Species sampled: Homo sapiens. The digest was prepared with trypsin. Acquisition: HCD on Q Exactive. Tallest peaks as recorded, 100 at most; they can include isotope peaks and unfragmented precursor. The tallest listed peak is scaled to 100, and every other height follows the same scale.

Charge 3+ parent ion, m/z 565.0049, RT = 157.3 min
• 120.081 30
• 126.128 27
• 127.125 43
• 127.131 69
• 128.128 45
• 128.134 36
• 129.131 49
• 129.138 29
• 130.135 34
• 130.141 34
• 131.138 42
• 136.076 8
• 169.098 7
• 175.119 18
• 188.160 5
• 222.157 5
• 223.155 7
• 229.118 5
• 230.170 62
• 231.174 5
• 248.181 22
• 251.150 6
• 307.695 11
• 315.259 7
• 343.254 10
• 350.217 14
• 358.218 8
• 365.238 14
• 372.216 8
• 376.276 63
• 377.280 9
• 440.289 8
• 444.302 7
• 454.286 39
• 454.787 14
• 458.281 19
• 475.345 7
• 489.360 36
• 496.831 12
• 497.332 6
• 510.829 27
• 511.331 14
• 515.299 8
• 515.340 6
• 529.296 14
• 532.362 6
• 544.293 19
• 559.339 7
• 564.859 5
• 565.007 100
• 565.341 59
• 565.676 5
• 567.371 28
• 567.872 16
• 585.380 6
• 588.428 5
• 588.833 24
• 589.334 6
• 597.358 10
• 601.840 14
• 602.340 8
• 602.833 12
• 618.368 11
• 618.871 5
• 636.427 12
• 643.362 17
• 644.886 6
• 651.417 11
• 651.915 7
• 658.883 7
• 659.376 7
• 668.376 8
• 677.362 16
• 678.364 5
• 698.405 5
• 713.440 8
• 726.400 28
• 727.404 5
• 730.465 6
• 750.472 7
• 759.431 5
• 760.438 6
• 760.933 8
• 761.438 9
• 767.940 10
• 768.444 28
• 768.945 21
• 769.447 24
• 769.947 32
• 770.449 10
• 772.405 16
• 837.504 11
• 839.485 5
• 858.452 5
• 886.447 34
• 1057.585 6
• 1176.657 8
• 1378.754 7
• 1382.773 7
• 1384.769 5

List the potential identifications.
[+229.1629]-LDREISNFLK[+229.1629] [0.99]

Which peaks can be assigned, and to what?
120.081 (immonium F) | 126.128 (reporter) | 127.125 (reporter) | 127.131 (reporter) | 128.128 (reporter) | 128.134 (reporter) | 129.131 (reporter) | 129.138 (reporter) | 130.135 (reporter) | 130.141 (reporter) | 131.138 (reporter) | 230.170 (intact tag) | 231.174 (intact tag M+1) | 307.695 (b3^2+) | 315.259 (a1) | 343.254 (b1) | 372.216 (b4^2+) | 376.276 (y1) | 377.280 (y1 M+1) | 458.281 (b2) | 489.360 (y2) | 529.296 (b7^2+) | 565.007 (p^3+) | 565.341 (p^3+ M+1) | 565.676 (p^3+ M+2) | 597.358 (b3-NH3) | 602.833 (b8^2+) | 618.368 (y8^2+) | 618.871 (y8^2+ M+1) | 636.427 (y3) | 659.376 (b9^2+) | 726.400 (b4-NH3) | 727.404 (b4-NH3 M+1) | 750.472 (y4) | 837.504 (y5) | 839.485 (b5-NH3) | 1057.585 (b7)

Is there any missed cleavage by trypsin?
1, C-terminal to R3.

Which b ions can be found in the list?
b1, b2, b3, b4, b7, b8 and b9.

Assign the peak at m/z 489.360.
You are looking at y2 at m/z 489.360, which corresponds to the last 2 residues (LK), charge 1+.